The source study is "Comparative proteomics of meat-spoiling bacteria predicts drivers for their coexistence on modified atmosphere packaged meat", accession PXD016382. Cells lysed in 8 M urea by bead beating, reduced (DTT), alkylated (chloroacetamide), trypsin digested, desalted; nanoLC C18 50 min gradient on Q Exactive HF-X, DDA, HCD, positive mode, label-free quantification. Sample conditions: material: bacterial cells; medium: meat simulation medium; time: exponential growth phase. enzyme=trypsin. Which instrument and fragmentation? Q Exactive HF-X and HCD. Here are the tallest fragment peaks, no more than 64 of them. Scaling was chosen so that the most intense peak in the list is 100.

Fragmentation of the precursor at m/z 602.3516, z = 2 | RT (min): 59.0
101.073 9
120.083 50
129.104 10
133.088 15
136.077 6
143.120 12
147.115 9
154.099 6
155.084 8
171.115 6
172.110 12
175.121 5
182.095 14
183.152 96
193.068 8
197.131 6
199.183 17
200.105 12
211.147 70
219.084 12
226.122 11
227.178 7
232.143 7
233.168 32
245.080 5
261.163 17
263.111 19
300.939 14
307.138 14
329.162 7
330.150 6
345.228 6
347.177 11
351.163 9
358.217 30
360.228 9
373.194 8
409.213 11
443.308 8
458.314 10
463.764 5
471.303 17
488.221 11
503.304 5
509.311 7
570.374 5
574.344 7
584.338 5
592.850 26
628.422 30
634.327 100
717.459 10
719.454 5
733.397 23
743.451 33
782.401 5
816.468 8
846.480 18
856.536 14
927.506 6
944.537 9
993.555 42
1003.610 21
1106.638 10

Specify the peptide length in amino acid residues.
The peptide has 10 residues.

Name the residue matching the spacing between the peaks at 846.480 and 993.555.
The gap is 147.075, which matches phenylalanine (F), residue mass 147.068.

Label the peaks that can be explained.
- 101.073: imm(Q)
- 120.083: imm(F)
- 129.104: y1-H2O+
- 147.115: y1+
- 183.152: a2+
- 197.131: int. VP
- 211.147: b2+
- 226.122: int. PQ
- 233.168: int. LF-CO
- 261.163: int. LF
- 358.217: b3+
- 373.194: int. PQF
- 409.213: y3+
- 443.308: a4+
- 471.303: b4+
- 488.221: int. PQFD
- 570.374: b5+
- 634.327: y5+
- 733.397: y6+
- 846.480: y7+
- 993.555: y8+
- 1106.638: y9+

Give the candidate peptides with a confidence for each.
PLFLVPQFDK (high)

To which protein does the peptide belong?
Multifunctional fusion protein (murI, A0AB35FY57, Leuconostoc gelidum), residues 442 to 451 (other genes whose proteins hold it: 1).

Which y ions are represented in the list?
y1, y3, y5, y6, y7, y8 and y9.